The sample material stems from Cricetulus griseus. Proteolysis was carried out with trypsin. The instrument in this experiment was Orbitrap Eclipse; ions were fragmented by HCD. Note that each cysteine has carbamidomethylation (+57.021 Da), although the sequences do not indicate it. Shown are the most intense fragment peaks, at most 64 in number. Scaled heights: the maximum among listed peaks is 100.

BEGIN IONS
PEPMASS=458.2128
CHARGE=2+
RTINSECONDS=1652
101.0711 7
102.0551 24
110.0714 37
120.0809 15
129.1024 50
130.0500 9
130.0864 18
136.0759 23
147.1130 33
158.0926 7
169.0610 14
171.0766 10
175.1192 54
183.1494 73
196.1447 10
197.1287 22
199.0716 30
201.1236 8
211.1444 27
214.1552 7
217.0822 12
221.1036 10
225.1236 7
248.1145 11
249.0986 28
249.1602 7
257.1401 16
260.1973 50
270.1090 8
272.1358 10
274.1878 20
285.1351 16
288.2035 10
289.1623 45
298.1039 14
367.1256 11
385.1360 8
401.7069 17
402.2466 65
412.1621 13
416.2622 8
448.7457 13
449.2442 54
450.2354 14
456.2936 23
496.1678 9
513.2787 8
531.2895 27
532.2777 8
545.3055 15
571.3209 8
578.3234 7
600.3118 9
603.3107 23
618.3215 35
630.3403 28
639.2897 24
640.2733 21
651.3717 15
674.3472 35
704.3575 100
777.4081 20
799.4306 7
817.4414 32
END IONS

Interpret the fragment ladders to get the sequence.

The precursor ion (m/z 458.2128, charge 2+) has a neutral mass of 914.411 Da.

y series, C-terminal end first, starting from the mass of water plus a proton (19.018):
y1 175.1192: +156.1014 = R
y2 289.1623: +114.0431 = N
y3 402.2466: +113.0843 = L/I
y4 531.2895: +129.0429 = E
y5 618.3215: +87.0320 = S
Last y -> MH+ (whole peptide): 297.10 = possibly C(+57.02) + H

b ions read from the N-terminal end; the starting point is a proton (1.007):
b? 169.0610: +168.0537 = an unresolved gap
b? 298.1039: +129.0429 = E
b? 385.1360: +87.0321 = S

So far the sequence reads <gap 168.0537>ESELNR, with masses in place of the unread parts. Mass does not tell L from I, so L stands for either.

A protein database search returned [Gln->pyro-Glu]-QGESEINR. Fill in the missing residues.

[Gln->pyro-Glu]-QG weighs 168.053, for the gap of 168.0537.
Its calculated mass is 914.409 Da, and the precursor gives 914.411.

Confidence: 0.99
Fragment annotation: imm(Q) at 101.0711, imm(E) at 102.0551, y1-NH3 at 158.0926, b2 at 169.0610, y1 at 175.1192, y4-H2O^2 at 257.1401, a3 at 270.1090, y2-NH3 at 272.1358, y2 at 289.1623, b3 at 298.1039, b4-H2O at 367.1256, b4 at 385.1360, y3 at 402.2466, b5-H2O at 496.1678, y4-H2O at 513.2787, y4 at 531.2895, y5-H2O at 600.3118, y5 at 618.3215